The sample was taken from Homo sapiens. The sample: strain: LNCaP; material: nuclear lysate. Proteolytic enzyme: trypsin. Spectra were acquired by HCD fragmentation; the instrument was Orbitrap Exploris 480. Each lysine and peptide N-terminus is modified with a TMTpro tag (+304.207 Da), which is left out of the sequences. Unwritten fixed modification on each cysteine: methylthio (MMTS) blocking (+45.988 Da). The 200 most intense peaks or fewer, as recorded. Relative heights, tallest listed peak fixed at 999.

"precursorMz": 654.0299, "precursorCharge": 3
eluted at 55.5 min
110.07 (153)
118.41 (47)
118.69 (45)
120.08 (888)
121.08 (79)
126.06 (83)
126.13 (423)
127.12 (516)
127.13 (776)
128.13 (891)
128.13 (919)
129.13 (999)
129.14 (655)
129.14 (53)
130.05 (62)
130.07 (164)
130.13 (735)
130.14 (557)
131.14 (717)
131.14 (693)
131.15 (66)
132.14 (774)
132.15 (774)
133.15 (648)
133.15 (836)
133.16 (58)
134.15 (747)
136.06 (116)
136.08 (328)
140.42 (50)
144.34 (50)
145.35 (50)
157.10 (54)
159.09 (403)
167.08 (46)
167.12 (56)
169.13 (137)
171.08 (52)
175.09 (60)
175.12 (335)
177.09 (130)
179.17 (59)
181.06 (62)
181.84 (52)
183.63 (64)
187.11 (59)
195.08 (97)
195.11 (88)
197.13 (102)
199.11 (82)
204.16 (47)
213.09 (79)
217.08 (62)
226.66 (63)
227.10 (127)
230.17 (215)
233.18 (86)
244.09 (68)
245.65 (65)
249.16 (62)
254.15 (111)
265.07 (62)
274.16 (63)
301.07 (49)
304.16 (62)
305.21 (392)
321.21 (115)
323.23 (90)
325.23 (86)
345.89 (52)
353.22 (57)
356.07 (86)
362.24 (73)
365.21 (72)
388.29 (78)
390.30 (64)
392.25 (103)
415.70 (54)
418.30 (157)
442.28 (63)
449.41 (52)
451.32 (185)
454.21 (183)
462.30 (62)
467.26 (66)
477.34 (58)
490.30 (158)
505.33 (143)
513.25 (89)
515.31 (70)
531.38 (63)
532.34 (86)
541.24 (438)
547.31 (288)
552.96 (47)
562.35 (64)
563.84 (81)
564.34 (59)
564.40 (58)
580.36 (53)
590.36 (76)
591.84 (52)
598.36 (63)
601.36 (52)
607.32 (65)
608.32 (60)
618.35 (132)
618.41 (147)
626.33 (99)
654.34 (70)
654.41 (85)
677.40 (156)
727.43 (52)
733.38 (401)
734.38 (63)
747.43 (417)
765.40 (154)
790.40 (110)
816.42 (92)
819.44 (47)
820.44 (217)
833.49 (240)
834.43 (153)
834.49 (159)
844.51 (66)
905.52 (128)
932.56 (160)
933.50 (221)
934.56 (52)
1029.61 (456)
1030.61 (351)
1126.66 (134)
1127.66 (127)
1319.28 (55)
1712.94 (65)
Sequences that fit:
- GQGADTPPVGVFIIER (prob. 99%)
Modifications: only the fixed ones
Elemental formula: C82[13C]7H143N21[15N]2O26
Monoisotopic mass: 1959.0750 Da
Precursor mass error: -3.6 ppm
Explained intensity: 67%
Protein match: Cadherin-1 (CDH1, P12830)
Protein positions: 194-209
Measured neutral mass: 1959.068 Da
Peptide ends: one end was not made by the enzyme
Marked peaks: reporter ion at 129.13 | reporter ion at 128.13 | reporter ion at 128.13 | imm. F at 120.08 | reporter ion at 133.15 | reporter ion at 127.13 | reporter ion at 132.14 | reporter ion at 132.15 | reporter ion at 134.15 | reporter ion at 130.13 | reporter ion at 131.14 | reporter ion at 131.14 | reporter ion at 129.14 | reporter ion at 133.15 | reporter ion at 130.14 | reporter ion at 127.12 | y9 at 1029.61 | reporter ion at 126.13 | b5 at 733.38 | whole tag at 305.21 | y9 13C at 1030.61 | y1 at 175.12 | b3 at 547.31 | y7 at 833.49 | y8 at 932.56 | y7 13C at 834.49 | b2 at 490.30 | y5 at 677.40 | b6 at 834.43 | y10 at 1126.66 | b4 at 618.35 | y10 13C at 1127.66 | int PVG at 254.15 | b6-H2O at 816.42 | y10 2+ at 563.84 | imm. F 13C at 121.08 | a4 at 590.36 | b1 at 362.24 | y9 2+ at 515.31 | int GAD at 244.09 | reporter ion at 131.15 | b5 13C at 734.38 | y2 at 304.16 | a2 at 462.30 | y10 2+ 13C at 564.34 | reporter ion at 133.16 | int PVGV at 353.22 | reporter ion at 129.14